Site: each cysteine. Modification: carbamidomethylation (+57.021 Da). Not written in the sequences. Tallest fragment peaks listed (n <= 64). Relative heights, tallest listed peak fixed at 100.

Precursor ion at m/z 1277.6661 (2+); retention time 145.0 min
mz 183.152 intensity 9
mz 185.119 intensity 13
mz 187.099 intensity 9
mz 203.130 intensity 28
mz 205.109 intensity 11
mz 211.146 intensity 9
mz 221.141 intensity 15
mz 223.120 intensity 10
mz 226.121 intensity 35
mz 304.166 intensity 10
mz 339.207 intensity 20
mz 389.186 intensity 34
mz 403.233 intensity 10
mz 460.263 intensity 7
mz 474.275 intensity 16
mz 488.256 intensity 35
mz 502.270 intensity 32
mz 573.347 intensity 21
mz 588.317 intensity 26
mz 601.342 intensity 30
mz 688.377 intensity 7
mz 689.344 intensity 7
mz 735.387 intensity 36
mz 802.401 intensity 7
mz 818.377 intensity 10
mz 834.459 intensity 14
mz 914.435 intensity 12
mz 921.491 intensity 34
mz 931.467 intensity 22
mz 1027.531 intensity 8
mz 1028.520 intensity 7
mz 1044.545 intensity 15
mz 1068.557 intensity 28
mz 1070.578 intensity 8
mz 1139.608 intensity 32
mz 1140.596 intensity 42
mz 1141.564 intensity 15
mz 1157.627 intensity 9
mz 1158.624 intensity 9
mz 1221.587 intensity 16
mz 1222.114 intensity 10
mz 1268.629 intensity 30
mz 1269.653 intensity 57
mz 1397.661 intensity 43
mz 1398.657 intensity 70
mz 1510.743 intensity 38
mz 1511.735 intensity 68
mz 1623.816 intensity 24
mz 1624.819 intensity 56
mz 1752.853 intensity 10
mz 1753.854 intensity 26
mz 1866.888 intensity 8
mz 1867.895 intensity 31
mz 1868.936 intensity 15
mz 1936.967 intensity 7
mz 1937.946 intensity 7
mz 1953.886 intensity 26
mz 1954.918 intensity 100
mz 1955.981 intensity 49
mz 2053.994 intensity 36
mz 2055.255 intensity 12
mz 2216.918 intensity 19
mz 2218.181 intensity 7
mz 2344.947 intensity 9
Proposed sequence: LPQYVSNELLEEAFSVFGQVER 99%
PTMs: none
Theoretical neutral mass: 2553.2751 Da
Matched intensity: 62%
Protein match: Non-POU domain-containing octamer-binding protein (NONO, Q15233)
Taxon: Homo sapiens
Neutral mass: 2553.318 Da
Cleavage: one end was not made by the enzyme
Order not shown by the fragments: L1-P2, E12-A13, G18-Q19, E21-R22
Peak annotations:
  183.152 a2
  211.146 b2
  226.121 PQ internal
  304.166 y2
  339.207 b3
  389.186 PQY internal
  403.233 y3
  474.275 a4
  488.256 PQYV internal
  502.270 b4
  573.347 a5
  588.317 y5
  601.342 b5
  688.377 b6
  735.387 y6
  802.401 b7
  834.459 y7
  914.435 b8-NH3
  921.491 y8
  931.467 b8
  1027.531 b9-NH3
  1044.545 b9
  1068.557 y9
  1139.608 b10-H2O
  1140.596 b10-NH3
  1157.627 b10
  1158.624 b10 M+1
  1268.629 y11
  1269.653 b11-NH3
  1397.661 y12
  1398.657 b12-NH3
  1510.743 y13
  1511.735 y13 M+1
  1623.816 y14
  1752.853 y15
  1866.888 y16
  1936.967 y17-NH3

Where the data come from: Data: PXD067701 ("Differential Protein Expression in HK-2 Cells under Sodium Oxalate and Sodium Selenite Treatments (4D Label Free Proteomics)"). Sample: Homo sapiens. Experimental condition: strain: HK-2; material: cells. Enzyme used for proteolysis: trypsin. Spectra were acquired by HCD fragmentation; the instrument was Q Exactive.